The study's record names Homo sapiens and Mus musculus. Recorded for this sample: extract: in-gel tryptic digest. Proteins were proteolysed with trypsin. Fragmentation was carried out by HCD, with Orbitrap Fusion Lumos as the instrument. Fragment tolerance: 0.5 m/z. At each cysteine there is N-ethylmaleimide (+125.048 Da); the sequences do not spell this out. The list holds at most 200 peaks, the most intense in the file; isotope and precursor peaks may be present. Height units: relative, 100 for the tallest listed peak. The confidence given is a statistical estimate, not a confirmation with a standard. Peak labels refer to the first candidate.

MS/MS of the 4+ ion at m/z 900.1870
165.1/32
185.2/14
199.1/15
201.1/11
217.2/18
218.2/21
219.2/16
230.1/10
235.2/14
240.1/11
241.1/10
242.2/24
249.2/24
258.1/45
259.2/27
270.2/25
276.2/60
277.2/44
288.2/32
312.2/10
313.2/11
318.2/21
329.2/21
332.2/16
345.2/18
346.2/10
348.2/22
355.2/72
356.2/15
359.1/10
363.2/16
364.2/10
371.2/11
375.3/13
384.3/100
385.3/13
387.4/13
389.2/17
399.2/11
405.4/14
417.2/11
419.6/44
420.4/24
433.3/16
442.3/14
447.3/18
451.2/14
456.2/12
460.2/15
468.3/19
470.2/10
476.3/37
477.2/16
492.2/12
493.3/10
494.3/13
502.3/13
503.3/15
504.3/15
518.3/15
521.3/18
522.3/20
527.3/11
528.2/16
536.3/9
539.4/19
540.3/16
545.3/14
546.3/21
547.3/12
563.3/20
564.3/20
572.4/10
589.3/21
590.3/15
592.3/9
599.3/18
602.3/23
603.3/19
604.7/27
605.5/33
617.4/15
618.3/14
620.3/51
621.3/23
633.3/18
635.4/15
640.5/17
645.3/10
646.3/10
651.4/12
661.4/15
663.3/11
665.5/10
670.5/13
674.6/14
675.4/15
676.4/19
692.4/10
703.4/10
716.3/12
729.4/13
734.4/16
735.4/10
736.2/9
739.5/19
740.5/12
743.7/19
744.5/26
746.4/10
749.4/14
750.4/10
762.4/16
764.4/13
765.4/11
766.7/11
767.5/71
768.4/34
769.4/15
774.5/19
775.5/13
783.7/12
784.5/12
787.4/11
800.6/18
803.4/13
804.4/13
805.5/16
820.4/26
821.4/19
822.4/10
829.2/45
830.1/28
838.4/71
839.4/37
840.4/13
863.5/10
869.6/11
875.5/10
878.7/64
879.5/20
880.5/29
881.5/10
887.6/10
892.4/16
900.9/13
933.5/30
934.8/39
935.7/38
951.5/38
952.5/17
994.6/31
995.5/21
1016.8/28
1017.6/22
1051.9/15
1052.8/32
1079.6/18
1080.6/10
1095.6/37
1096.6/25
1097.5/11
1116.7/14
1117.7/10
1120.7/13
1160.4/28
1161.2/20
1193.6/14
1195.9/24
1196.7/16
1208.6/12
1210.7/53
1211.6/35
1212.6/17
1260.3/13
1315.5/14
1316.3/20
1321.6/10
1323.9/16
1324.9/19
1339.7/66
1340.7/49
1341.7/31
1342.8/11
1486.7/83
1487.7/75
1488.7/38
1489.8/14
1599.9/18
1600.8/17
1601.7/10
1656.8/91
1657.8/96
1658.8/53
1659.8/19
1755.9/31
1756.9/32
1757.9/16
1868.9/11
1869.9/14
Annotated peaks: 218.2 is y_2 +AK | 355.2 is y_3 +H | 468.3 is y_4 +I | 539.4 is y_5 +A | 767.5 is y_6 +C | 880.5 is y_7 +L | 994.6 is y_8 +N | 1095.6 is y_9 +T | 1210.7 is y_10 +D | 1339.7 is y_11 +E | 1486.7 is y_12 +F | 1599.9 is y_13 +L | 1656.8 is y_14 +G | 829.2 is y_14++ | 1755.9 is y_15 +V | 878.7 is y_15++ | 1868.9 is y_16 +L | 934.8 is y_16++ | 1016.8 is y_17++ +Y | 1116.7 is y_19++ +EA | 1160.4 is y_20++ +S | 1195.9 is y_21++ +A | 1260.3 is y_22++ +E | 276.2 is b_2 +FQ | 363.2 is b_3 +S | 521.3 is b_5 +SA | 620.3 is b_6 +V | 838.4 is b_8 +M(ox)A | 951.5 is b_9 +L | 1079.6 is b_10 +Q | 1208.6 is b_11 +E | 201.1 is y_2-NH3 | 522.3 is y_5-NH3 | 863.5 is y_7-NH3 | 1193.6 is y_10-NH3 | 1321.6 is y_11-H2O | 258.1 is b_2-H2O | 345.2 is b_3-H2O | 433.3 is b_4-NH3 | 503.3 is b_5-H2O | 504.3 is b_5-NH3 | 602.3 is b_6-H2O | 820.4 is b_8-H2O | 933.5 is b_9-H2O | 384.3 is y_6++ or b_7++ | 749.4 is b_7-H2O or y_6-H2O | 356.2 is y_3 isotope | 621.3 is b_6 isotope | 768.4 is y_6 isotope | 839.4 is b_8 isotope | 881.5 is y_7 isotope | 952.5 is b_9 isotope | 995.5 is y_8 isotope | 1080.6 is b_10 isotope | 1096.6 is y_9 isotope | 1211.6 is y_10 isotope | 1340.7 is y_11 isotope | 1487.7 is y_12 isotope | 1600.8 is y_13 isotope | 1657.8 is y_14 isotope | 1756.9 is y_15 isotope | 1869.9 is y_16 isotope
Match: FQSSAVM(ox)ALQEASEAYLVGLFEDTNLCAIHAK (0.99)
PTMs: oxidation on M7; Molecular formula: C159H245N39O52S2; Calculated mass: 3596.7167 Da; Error: +0.6 ppm; Matched intensity: 47%; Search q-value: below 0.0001; Neutral mass: 3596.719 Da; Residues whose order the peaks leave open: F1-Q2, S4-A5, M7-A8, E14-A15, A31-K32